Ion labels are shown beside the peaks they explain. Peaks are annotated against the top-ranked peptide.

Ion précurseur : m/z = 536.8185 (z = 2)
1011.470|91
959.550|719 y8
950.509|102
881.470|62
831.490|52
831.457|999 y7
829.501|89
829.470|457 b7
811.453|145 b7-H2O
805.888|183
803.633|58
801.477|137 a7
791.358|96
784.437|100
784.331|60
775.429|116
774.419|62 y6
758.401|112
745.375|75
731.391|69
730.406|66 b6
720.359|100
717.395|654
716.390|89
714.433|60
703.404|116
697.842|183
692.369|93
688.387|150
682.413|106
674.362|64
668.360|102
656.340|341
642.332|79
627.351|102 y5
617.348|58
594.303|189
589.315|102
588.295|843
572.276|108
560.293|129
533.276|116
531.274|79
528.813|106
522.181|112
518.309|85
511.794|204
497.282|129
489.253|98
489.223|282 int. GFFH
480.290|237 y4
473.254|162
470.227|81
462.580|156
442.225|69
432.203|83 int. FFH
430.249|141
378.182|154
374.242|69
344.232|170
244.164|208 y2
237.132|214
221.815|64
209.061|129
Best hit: LKGFFHVPK - 0.99
Mods: none | Molecular formula: C54H81N13O10 | Precursor mass error: -0.5 ppm | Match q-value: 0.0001 | Observed mass: 1071.622 Da | Order not shown by the fragments: P8-K9

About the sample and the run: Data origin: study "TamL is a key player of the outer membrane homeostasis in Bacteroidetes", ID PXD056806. organism=Flavobacterium johnsoniae. Conditions of this sample: medium: CYE medium. Digestion was done with trypsin. Measured on timsTOF Pro.